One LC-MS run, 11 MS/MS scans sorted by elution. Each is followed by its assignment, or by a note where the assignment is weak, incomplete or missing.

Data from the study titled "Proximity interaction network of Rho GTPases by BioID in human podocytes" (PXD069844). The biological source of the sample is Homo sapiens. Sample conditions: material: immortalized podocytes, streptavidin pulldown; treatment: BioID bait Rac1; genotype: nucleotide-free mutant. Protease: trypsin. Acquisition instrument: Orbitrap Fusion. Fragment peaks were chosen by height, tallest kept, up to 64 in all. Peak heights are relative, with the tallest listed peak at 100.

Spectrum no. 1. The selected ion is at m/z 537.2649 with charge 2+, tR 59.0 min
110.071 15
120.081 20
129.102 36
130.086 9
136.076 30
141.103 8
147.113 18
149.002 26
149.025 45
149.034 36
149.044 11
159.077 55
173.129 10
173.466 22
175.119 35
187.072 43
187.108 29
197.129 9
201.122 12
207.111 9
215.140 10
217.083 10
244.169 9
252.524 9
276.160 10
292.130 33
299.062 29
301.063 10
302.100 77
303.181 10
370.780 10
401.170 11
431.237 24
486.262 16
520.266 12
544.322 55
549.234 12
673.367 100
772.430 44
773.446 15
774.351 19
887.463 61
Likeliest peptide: N[+0.9840]ADVELQQR (very strong, 98%)
Theoretical neutral mass: 1072.5149 Da | Cleavages seen: 7 of 8
Peak assignments: 175.12 is y1, 303.18 is y2, 431.24 is y3, 544.32 is y4, 673.37 is y5, 772.43 is y6, 887.46 is y7, 187.07 is b2, 302.10 is b3, 401.17 is b4, 159.08 is a2

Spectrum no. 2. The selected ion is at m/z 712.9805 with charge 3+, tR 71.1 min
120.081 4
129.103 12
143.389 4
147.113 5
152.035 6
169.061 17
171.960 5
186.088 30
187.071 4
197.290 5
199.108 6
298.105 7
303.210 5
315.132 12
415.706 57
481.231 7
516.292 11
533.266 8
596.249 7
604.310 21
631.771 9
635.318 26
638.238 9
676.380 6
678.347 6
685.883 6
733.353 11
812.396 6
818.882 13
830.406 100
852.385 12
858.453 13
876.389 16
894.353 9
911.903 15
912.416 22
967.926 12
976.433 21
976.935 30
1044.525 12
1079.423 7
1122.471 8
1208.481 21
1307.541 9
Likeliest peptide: GQEADLEAGGEEVPEANGSAGK plus a sodium ion in place of a proton (+21.982 Da), site not determined (strong, 90%)
Protein's organism: Homo sapiens
Peak assignments: 147.11 is y1, 533.27 is y6, 604.31 is y7, 733.35 is y8, 830.41 is y9, 415.71 is y9^2, 818.88 is y17^2, 876.39 is y18^2, 911.90 is y19^2, 976.43 is y20^2, 186.09 is b2, 315.13 is b3, 1079.42 is b11, 1208.48 is b12, 1307.54 is b13, 129.10 is y1-H2O, 812.40 is y9-H2O, 967.93 is y20-NH3^2, 169.06 is b2-NH3, 298.11 is b3-NH3, 187.07 is internal AD, 976.94 is y20^2 13C

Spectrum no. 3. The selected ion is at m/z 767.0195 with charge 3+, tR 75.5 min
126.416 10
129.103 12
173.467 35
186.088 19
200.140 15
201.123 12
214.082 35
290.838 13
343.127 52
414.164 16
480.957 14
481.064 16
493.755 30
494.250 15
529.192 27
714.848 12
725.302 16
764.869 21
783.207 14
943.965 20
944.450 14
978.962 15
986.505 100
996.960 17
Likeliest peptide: [+27.9949]-GQEADLEAGGEEVPEANGSAGKR (weak, 40%)
Peak assignments: 986.51 is y10, 493.76 is y10^2, 764.87 is y16^2, 978.96 is y20^2, 214.08 is b2, 343.13 is b3, 414.16 is b4, 529.19 is b5, 186.09 is a2

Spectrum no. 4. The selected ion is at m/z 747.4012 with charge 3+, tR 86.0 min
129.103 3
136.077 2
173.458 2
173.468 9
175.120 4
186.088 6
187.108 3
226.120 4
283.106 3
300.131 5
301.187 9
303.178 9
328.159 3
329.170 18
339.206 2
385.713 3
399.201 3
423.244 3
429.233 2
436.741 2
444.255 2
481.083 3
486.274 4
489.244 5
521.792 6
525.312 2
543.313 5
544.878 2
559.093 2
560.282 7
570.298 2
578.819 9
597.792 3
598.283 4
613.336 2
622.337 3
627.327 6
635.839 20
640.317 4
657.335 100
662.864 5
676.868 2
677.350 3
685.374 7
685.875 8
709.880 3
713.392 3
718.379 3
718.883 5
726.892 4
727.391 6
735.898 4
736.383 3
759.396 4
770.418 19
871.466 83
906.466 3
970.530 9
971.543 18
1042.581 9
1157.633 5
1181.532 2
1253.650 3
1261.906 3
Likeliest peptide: DKLK[+58.0055]SELVANNVTLPAGEQR (moderate, 70%)
Peak assignments: 175.12 is y1, 303.18 is y2, 489.24 is y4, 560.28 is y5, 657.34 is y6, 329.17 is y6^2, 770.42 is y7, 385.71 is y7^2, 871.47 is y8, 970.53 is y9, 543.31 is b4, 759.40 is b6, 436.74 is b7^2, 971.54 is b8, 486.27 is b8^2, 1042.58 is b9, 521.79 is b9^2, 578.82 is b10^2, 635.84 is b11^2, 685.37 is b12^2, 735.90 is b13^2, 226.12 is b2-H2O, 339.21 is b3-H2O, 525.31 is b4-H2O, 570.30 is b10-NH3^2, 1253.65 is b11-NH3, 627.33 is b11-NH3^2, 726.89 is b13-H2O^2, 727.39 is b13-NH3^2, 186.09 is internal AN, 300.13 is internal ANN, 399.20 is internal VANN, 429.23 is internal SELV, 685.88 is b12^2 13C

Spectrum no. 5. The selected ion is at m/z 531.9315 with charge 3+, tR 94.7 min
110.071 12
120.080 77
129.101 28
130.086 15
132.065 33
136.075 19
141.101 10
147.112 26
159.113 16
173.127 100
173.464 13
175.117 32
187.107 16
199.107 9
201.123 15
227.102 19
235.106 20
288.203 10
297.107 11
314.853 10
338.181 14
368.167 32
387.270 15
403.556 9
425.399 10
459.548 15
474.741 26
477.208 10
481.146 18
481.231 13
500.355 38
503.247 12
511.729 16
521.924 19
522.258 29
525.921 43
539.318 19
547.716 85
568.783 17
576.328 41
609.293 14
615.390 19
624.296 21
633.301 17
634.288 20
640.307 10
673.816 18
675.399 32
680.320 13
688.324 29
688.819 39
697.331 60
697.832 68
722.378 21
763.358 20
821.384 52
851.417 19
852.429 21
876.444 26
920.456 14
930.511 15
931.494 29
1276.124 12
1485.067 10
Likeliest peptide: SIQEAPVSEDLVIR, carrying a calcium ion in place of two protons (+37.947 Da) at an undetermined site (strong, 90%)
Protein's organism: Homo sapiens
Peak assignments: 175.12 is y1, 288.20 is y2, 387.27 is y3, 500.36 is y4, 615.39 is y5, 568.78 is y10^2, 633.30 is y11^2, 697.33 is y12^2, 201.12 is b2, 624.30 is y11-H2O^2, 688.32 is y12-H2O^2, 688.82 is y12-NH3^2, 609.29 is b6-NH3, 173.13 is a2, 525.92 is p-H2O^3, 697.83 is y12^2 13C

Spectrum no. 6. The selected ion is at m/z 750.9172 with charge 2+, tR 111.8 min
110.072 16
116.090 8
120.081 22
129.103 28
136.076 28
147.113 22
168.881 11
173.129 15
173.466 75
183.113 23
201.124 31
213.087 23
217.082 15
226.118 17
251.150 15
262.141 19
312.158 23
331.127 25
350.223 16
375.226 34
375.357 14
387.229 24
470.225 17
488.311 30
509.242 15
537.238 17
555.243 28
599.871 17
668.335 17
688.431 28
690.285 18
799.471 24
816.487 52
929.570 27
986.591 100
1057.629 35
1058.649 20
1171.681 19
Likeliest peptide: LSENAGIQSLLLS[+27.9949]K (strong, 90%)
Theoretical neutral mass: 1499.8195 Da | Cleavages seen: 11 of 13 | Protein's organism: Homo sapiens
Peak assignments: 147.11 is y1, 262.14 is y2, 375.23 is y3, 488.31 is y4, 688.43 is y6, 816.49 is y7, 929.57 is y8, 986.59 is y9, 1057.63 is y10, 1171.68 is y11, 201.12 is b2, 129.10 is y1-H2O, 799.47 is y7-NH3, 183.11 is b2-H2O, 312.16 is b3-H2O, 555.24 is b6-NH3, 668.34 is b7-NH3, 173.13 is a2, 217.08 is internal SE, 331.13 is internal SEN

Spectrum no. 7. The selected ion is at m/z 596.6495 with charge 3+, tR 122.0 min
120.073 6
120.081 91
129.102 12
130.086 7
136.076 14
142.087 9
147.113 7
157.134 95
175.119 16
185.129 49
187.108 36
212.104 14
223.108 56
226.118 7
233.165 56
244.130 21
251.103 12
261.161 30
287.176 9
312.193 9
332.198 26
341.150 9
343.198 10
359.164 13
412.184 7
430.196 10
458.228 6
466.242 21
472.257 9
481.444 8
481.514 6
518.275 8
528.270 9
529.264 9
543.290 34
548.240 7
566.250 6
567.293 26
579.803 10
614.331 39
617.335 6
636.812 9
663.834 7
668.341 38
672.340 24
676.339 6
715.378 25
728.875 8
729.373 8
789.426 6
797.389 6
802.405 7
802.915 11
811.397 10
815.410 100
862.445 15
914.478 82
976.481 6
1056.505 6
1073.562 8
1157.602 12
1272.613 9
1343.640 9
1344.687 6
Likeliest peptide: AIFLADGK[+58.0055]VFTTGFSR (moderate, 75%)
Peak assignments: 175.12 is y1, 466.24 is y4, 567.29 is y5, 668.34 is y6, 815.41 is y7, 914.48 is y8, 1157.60 is y10, 1272.61 is y11, 636.81 is y11^2, 1343.64 is y12, 672.34 is y12^2, 728.88 is y13^2, 802.41 is y14^2, 185.13 is b2, 332.20 is b3, 797.39 is y7-H2O, 157.13 is a2, 233.17 is internal IF-CO, 244.13 is internal GK[+58.0055], 261.16 is internal IF, 343.20 is internal GK[+58.0055]V, 430.20 is internal ADGK[+58.0055], 458.23 is internal DGK[+58.0055]V, 120.08 is imm. F, 729.37 is y13^2 13C

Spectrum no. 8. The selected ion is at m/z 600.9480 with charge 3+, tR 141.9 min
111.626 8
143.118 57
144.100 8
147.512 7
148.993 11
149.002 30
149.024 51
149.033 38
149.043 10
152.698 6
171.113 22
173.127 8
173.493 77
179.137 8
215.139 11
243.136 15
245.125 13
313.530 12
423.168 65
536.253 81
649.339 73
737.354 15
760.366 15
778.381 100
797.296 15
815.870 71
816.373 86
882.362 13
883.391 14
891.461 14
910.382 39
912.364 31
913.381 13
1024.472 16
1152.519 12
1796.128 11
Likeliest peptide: GLGTDEDSLIEIIC[+58.0055]SR + a sodium ion in place of a proton (+21.982 Da) (site open) (weak, 40%)
Peak assignments: 423.17 is y3, 536.25 is y4, 649.34 is y5, 778.38 is y6, 891.46 is y7, 815.87 is y14^2, 171.11 is b2, 797.30 is b8, 910.38 is b9, 1152.52 is b11, 245.13 is y2-NH3, 760.37 is y6-H2O, 143.12 is a2, 215.14 is internal IE-CO, 243.14 is internal IE, 816.37 is y14^2 13C

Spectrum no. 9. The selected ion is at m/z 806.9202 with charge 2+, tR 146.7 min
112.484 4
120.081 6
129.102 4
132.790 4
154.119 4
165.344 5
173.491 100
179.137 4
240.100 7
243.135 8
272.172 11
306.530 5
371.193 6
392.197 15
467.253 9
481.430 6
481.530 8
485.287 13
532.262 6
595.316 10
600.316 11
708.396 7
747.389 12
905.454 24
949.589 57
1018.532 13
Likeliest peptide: ELLE[-18.0106]QISAFDNVPR (moderate, 80%) or E[-18.0106]LLEQISAFDNVPR (very weak, 5%)
Protein's organism: Homo sapiens
Peak assignments, taking the likeliest candidate: 272.17 is y2, 485.29 is y4, 600.32 is y5, 747.39 is y6, 905.45 is y8, 1018.53 is y9, 243.14 is b2, 467.25 is b4, 595.32 is b5, 708.40 is b6, 120.08 is imm. F

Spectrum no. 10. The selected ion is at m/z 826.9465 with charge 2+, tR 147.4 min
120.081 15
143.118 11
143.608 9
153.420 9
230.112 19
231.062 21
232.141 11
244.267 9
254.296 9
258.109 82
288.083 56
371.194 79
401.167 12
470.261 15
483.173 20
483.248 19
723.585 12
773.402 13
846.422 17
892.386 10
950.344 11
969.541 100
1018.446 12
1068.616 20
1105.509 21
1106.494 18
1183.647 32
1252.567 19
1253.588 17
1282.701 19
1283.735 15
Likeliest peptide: [+27.9949]-TGAIVDVPVGEELLGR (weak, 40%)
Peak assignments: 232.14 is y2, 969.54 is y9, 1068.62 is y10, 1183.65 is y11, 1282.70 is y12, 258.11 is b3, 371.19 is b4, 470.26 is b5, 230.11 is a3

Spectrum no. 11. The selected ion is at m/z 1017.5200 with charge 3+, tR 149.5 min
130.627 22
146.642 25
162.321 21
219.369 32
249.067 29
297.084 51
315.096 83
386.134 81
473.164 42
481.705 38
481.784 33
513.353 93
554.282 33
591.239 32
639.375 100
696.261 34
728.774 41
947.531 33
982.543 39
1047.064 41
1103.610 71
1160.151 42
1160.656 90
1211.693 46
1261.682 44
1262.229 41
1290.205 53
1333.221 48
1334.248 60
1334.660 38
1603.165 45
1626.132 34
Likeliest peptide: [+27.9949]-DGNASGTTLLEALDC[+58.0055]ILPPTRPTDKPLR (weak, 40%)
Peak assignments: 513.35 is y4, 639.38 is y11^2, 982.54 is y17^2, 1047.06 is y18^2, 1103.61 is y19^2, 1160.15 is y20^2, 1333.22 is y24^2, 315.10 is b3, 386.13 is b4, 473.16 is b5, 297.08 is b3-H2O, 1160.66 is y20^2 13C